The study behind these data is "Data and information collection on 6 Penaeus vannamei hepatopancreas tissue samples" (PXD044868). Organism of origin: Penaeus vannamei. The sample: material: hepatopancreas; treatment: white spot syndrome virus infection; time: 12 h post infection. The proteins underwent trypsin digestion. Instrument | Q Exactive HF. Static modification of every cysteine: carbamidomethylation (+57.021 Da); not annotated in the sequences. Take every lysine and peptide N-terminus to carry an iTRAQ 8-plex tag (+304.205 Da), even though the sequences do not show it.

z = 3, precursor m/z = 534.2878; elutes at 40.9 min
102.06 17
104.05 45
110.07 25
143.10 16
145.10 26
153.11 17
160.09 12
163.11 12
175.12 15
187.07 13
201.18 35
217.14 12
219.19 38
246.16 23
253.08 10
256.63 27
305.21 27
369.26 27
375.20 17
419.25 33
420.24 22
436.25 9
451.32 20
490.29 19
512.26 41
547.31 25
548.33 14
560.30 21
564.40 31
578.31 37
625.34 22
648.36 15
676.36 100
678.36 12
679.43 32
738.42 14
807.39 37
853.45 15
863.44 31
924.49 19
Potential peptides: {"N(deam)GTVADLLHEAR": 0.90}
Elemental formula: C61[13C]7H113N20[15N]O23; Monoisotopic mass: 1599.8523 Da; Bond coverage: 10 of 11; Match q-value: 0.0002; From protein: Ubiquitin carboxyl-terminal hydrolase 7 (C7M84_001656, A0A3R7ML36); Order taken from the database: G2-T3
Marked peaks: 512.26: y4; 578.31: b3; 863.44: b6; 305.21: intact tag; 256.63: y4^2+; 110.07: immonium H; 246.16: y2; 420.24: b1; 625.34: y5; 560.30: b3-H2O; 924.49: y8; 375.20: y3; 102.06: immonium E; 175.12: y1; 853.45: y7; 738.42: y6; 678.36: b10^2+